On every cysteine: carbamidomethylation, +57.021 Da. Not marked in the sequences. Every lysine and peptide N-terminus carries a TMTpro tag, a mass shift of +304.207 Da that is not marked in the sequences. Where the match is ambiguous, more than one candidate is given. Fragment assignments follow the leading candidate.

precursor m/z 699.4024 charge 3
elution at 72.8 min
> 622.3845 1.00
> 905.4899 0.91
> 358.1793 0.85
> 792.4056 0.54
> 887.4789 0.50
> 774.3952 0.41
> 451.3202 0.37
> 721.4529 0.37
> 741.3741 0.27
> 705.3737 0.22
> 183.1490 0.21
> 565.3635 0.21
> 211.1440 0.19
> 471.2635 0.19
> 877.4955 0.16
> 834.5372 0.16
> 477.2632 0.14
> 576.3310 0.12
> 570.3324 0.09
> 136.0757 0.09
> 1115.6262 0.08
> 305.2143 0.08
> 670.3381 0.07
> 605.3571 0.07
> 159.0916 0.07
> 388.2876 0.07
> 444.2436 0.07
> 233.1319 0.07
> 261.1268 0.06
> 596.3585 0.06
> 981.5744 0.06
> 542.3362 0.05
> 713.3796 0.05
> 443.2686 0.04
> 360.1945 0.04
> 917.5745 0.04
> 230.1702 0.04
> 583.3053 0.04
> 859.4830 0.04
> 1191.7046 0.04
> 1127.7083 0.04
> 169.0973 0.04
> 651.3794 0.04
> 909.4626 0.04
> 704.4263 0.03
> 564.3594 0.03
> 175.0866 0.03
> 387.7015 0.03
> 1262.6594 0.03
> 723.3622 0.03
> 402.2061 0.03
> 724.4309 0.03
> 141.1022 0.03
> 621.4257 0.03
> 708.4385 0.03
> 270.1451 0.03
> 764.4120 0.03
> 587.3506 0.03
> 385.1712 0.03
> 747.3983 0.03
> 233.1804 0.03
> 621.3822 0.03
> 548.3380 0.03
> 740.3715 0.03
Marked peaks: 622.3845 y3; 905.4899 b6; 358.1793 int(PIM[+15.9949]); 792.4056 b5; 887.4789 b6-H2O; 774.3952 b5-H2O; 451.3202 y1; 721.4529 y4; 705.3737 b4; 183.1490 int(IP-CO); 565.3635 y2; 211.1440 int(IP); 471.2635 int(IPIM[+15.9949]); 877.4955 a6; 834.5372 y5; 477.2632 b2; 576.3310 b3; 570.3324 int(PIM[+15.9949]LV); 1115.6262 b8; 305.2143 whole tag; 605.3571 y3-NH3; 233.1319 int(IM[+15.9949]-CO); 261.1268 int(IM[+15.9949]); 596.3585 y8^2; 981.5744 y6; 360.1945 int(M[+15.9949]LV); 917.5745 y6-CH4SO; 1191.7046 y8; 1127.7083 y8-CH4SO; 704.4263 y4-NH3; 564.3594 y8-CH4SO^2; 1262.6594 b9; 764.4120 a5; 548.3380 a3
Match: GDVESIPIM[+15.9949]LVGNK [high]
PTMs: oxidation on M9
Elemental formula: C80[13C]14H160N18[15N]4O28S
Precursor error: +0.5 ppm
Cleavages seen: 11 of 13
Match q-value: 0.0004
Protein match: GTP-binding protein Di-Ras2 (Diras2, Q5PR73)
Species: Mus musculus
Order not shown by the fragments: G1-D2, P7-I8

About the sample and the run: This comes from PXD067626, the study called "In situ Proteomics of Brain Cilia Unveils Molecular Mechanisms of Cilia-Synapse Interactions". The sample comes from Mus musculus. Enzyme used for proteolysis: trypsin. Peptide fragmentation: HCD.